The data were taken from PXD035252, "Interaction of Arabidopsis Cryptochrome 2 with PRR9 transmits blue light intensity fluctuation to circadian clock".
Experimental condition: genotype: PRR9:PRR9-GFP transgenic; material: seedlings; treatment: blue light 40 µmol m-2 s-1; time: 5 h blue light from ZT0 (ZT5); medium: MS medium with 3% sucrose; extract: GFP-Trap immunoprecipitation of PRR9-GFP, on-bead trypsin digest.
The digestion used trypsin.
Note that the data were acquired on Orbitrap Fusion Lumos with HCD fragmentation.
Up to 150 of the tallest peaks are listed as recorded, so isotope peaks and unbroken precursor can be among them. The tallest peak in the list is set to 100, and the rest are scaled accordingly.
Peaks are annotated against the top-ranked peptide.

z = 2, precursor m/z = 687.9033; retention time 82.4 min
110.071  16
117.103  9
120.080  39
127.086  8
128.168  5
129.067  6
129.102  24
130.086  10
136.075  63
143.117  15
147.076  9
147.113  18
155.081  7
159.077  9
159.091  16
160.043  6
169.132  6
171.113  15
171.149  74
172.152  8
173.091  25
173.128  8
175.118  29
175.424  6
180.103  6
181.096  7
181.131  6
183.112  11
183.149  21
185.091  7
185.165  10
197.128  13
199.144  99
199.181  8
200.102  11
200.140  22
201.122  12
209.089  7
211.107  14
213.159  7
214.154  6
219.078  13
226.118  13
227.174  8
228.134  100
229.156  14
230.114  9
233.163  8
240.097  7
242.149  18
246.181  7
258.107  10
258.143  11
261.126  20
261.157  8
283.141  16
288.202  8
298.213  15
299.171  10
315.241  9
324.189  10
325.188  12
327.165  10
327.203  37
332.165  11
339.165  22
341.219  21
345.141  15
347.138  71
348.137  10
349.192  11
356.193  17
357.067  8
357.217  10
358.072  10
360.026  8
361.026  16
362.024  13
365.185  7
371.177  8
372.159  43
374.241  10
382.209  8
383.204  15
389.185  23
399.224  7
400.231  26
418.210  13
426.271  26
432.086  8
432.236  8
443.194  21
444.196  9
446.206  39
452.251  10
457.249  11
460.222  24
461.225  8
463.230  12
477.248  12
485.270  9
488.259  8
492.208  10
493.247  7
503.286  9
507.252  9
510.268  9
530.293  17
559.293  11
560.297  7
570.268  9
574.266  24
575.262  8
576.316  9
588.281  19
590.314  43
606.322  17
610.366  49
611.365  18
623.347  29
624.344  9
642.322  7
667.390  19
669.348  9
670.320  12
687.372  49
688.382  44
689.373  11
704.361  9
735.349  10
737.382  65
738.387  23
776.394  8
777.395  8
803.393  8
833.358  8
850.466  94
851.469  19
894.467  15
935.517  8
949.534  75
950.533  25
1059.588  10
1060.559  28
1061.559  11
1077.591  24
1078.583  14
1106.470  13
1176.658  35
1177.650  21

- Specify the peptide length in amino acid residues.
  It contains 12 residues.

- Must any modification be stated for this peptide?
  No.

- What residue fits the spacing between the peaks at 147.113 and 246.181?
  Gap 99.068: valine (V), residue mass 99.068.

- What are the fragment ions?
  y(1)+ = 147.113 | y(2)+ = 246.181 | y(3)+ = 374.241 | y(4)+ = 503.286 | y(5)+ = 590.314 | y(6)+ = 737.382 | y(7)+ = 850.466 | y(8)+ = 949.534 | y(9)+ = 1077.591 | y(10)+ = 1176.658 | b(2)+ = 199.144 | b(3)+ = 298.213 | b(4)+ = 426.271 | y(1)-H2O+ = 129.102 | y(1)-NH3+ = 130.086 | y(2)-NH3+ = 229.156 | y(3)-NH3+ = 357.217 | y(4)-H2O+ = 485.270 | y(9)-H2O+ = 1059.588 | y(9)-NH3+ = 1060.559 | y(9)-H2O++ = 530.293 | b(2)-H2O+ = 181.131 | a(2)+ = 171.149 | internal-VVQ = 327.203 | internal-QVL = 341.219 | internal-SEQ = 345.141 | internal-FSEQ = 492.208 | imm F = 120.080 | a(2)+ M+1 = 172.152 | y(6)+ M+1 = 738.387 | y(7)+ M+1 = 851.469 | y(8)+ M+1 = 950.533 | y(9)-NH3+ M+1 = 1061.559

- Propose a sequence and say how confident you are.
  - VVVQVLFSEQVK, probability 99%

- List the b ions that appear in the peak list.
  b2, b3 and b4.

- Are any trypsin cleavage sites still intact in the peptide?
  No missed cleavages.

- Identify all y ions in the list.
  y1, y2, y3, y4, y5, y6, y7, y8, y9 and y10.

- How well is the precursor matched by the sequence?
  The computed m/z is 687.9032; the error is therefore +0.1 ppm.